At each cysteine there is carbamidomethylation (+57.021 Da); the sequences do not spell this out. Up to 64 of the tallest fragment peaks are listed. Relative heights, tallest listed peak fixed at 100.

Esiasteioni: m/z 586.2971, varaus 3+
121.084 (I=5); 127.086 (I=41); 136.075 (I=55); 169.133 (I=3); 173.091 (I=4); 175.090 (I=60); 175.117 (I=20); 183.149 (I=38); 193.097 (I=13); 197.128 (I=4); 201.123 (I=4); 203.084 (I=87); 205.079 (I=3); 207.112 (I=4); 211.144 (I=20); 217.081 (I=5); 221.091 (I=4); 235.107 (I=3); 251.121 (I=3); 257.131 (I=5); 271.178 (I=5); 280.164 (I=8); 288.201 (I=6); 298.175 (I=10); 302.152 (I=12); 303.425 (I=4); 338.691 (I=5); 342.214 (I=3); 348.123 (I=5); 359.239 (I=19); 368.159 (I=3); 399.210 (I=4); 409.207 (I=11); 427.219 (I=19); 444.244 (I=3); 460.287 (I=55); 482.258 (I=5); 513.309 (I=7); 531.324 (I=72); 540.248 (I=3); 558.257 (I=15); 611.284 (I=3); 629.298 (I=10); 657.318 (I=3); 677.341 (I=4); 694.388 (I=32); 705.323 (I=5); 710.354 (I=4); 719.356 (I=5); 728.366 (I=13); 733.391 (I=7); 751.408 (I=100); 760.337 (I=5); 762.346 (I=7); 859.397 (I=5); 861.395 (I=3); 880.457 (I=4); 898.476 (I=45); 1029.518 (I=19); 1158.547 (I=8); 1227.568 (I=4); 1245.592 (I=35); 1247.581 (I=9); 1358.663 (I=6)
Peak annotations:
- 136.075: immonium Y
- 169.133: int(VP-CO)
- 173.091: int(AT)
- 175.090: a2
- 175.117: y1
- 183.149: int(PL-CO)
- 193.097: int(GY-CO)
- 197.128: int(VP)
- 201.123: int(LS)
- 203.084: b2
- 207.112: int(YA-CO)
- 211.144: int(PL)
- 217.081: int(SE)
- 221.091: int(GY)
- 235.107: int(YA)
- 271.178: y2-NH3
- 280.164: int(PLS-H2O)
- 288.201: y2
- 298.175: int(PLS)
- 302.152: b3
- 338.691: y6-H2O 2+
- 342.214: y3-NH3
- 348.123: int(SEM)
- 359.239: y3
- 368.159: int(FGY)
- 427.219: int(PLSE)
- 460.287: y4
- 513.309: y5-H2O
- 531.324: y5
- 558.257: int(PLSEM)
- 694.388: y6
- 705.323: int(PLSEMF)
- 710.354: b7-H2O
- 719.356: y13-H2O 2+
- 728.366: b7
- 733.391: y7-H2O
- 751.408: y7
- 859.397: b8
- 880.457: y8-H2O
- 898.476: y8
- 1029.518: y9
- 1158.547: y10
- 1227.568: y11-H2O
- 1245.592: y11
- 1358.663: y12
Best candidate: AMVPLSEMFGYATALR 0.99
Modifications: none; Precursor mass error: +0.4 ppm; Cleavages seen: 14 of 15; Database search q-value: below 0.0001; Protein match: Elongation factor G (fusA, A0ABN3ZF15); Protein's organism: Bacillus atrophaeus; Measured neutral mass: 1755.869 Da; Residues the ladder does not order: A1-M2

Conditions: The specimen is from Bacillus atrophaeus ATCC 9372. Conditions of this sample: strain: ATCC 9372; material: spores; extract: SDS-PAGE single band, trypsin digest. The proteins had been digested by trypsin. Instrument = Q Exactive HF.